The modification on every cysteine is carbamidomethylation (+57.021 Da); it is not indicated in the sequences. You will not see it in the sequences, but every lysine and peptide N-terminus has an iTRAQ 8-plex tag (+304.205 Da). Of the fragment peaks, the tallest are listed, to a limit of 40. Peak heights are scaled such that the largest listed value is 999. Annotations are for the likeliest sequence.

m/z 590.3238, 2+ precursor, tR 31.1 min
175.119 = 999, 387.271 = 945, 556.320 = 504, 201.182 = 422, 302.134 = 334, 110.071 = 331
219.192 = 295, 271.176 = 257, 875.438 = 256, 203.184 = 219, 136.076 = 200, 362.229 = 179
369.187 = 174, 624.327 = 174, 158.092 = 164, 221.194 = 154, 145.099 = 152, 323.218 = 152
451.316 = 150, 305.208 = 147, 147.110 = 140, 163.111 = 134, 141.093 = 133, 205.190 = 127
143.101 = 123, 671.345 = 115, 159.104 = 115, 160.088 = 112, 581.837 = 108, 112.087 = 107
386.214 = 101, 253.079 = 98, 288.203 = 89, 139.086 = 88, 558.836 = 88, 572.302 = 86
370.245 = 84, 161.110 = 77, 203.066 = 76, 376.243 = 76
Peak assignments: 175.12 y1 +R | 386.21 y4 +PGG | 556.32 y6 +GL | 671.35 y7 +D | 362.23 b1 +G | 624.33 b3 +FD | 158.09 y1-NH3 | 369.19 y4-NH3 | 112.09 Imm-R-NH3
ID: GFDGLPGGR - 0.99
Mods: only the fixed ones; Calculated monoisotopic mass: 1178.6351 Da; Mass error: -1.7 ppm; Share of listed intensity explained: 30%; Bonds covered: 5 of 8; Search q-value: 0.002; Neutral mass: 1178.633 Da; Residues whose order the peaks leave open: G4-L5, P6-G8

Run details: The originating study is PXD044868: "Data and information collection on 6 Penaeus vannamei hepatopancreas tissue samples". Sample species: Penaeus vannamei. Recorded for this sample: material: hepatopancreas; treatment: white spot syndrome virus infection; time: 12 h post infection. Digestion enzyme: trypsin. Tandem mass spectra were obtained on Q Exactive HF.